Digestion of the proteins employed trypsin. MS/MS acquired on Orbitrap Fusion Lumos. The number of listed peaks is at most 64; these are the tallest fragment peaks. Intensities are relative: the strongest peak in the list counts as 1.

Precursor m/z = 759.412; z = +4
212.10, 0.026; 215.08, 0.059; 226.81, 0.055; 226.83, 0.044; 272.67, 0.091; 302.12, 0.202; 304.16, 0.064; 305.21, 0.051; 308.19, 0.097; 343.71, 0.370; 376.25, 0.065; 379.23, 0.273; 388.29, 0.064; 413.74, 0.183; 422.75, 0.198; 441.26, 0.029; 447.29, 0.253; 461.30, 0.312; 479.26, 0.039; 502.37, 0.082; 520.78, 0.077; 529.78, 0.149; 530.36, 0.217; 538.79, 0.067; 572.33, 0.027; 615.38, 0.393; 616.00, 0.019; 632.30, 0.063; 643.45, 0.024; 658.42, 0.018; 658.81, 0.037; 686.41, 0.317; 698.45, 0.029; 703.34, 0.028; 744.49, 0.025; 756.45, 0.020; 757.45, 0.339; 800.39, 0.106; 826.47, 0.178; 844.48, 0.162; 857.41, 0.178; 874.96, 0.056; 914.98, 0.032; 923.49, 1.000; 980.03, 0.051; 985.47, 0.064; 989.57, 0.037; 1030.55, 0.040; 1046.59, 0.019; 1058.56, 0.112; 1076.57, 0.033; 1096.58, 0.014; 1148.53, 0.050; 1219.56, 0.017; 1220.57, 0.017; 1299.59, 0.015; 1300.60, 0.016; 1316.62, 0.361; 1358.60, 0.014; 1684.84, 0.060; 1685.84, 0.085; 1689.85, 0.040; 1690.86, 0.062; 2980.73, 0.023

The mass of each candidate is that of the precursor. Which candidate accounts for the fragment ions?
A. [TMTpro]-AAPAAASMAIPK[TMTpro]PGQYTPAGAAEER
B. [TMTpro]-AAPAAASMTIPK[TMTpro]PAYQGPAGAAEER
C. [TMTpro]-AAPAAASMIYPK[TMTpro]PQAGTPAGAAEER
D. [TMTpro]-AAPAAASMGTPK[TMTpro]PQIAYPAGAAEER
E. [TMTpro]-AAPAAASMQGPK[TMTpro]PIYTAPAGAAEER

B. Matching the b and y ions to the spectrum gives 11 for A, 22 for B, 11 for C, 11 for D and 11 for E.

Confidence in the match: 99%
Peak labels: y2 = 304.16; intact tag = 305.21; b1 = 376.25; b2 = 447.29; int. PK[TMTpro]-CO = 502.37; int. PK[TMTpro] = 530.36; b4 = 615.38; y15+++ = 616.00; y6 = 632.30; int. IPK[TMTpro] = 643.45; a5 = 658.42; y13++ = 658.81; b5 = 686.41; int. PK[TMTpro]PA = 698.45; y7 = 703.34; int. TIPK[TMTpro] = 744.49; b6 = 757.45; y8 = 800.39; b7-H2O = 826.47; b7 = 844.48; y9 = 857.41; y14++ = 874.96; y15-NH3++ = 914.98; y15++ = 923.49; y16++ = 980.03; y10 = 985.47; int. PK[TMTpro]PAYQ = 989.57; y17++ = 1030.55; b9-H2O = 1058.56; b9 = 1076.57; y11 = 1148.53; y12 = 1219.56; y12 iso1 = 1220.57; y13-NH3 = 1299.59; y13-NH3 iso1 = 1300.60; y13 = 1316.62